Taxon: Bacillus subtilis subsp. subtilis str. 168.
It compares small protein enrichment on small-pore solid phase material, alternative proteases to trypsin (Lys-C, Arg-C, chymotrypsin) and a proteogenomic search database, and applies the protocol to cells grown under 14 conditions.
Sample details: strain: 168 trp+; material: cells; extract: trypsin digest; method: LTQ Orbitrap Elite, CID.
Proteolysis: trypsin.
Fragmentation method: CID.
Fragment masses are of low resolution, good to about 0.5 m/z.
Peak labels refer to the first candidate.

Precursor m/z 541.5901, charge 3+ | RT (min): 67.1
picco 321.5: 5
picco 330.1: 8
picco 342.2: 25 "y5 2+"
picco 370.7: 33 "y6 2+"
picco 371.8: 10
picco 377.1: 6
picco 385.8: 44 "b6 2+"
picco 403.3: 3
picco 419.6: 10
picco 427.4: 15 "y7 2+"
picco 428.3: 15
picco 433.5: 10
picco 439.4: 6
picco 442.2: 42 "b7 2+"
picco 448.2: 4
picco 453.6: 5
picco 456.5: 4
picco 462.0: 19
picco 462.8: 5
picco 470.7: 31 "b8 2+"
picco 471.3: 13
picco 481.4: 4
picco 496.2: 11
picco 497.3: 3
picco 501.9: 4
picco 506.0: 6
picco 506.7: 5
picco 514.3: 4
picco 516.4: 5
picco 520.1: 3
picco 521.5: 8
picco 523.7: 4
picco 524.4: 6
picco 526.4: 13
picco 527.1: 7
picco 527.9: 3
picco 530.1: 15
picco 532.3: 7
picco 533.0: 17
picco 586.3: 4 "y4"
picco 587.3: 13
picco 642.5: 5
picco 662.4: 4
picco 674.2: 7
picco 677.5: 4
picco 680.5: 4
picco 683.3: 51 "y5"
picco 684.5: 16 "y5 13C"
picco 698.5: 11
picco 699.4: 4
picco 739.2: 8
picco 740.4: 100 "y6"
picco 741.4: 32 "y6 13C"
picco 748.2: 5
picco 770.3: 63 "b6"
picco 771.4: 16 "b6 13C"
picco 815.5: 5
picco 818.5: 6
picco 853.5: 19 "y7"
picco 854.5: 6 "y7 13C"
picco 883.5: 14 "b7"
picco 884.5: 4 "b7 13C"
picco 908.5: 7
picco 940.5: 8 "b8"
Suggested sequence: [Carbamidomethyl]-AFHNDQLGPFYEK - about even, 55% / AFH[Carbamidomethyl]NDQLGPFYEK - less likely, 20% / another sequence or form - less likely, 25%
The fragments leave the site open.
Precursor neutral mass: 1621.748 Da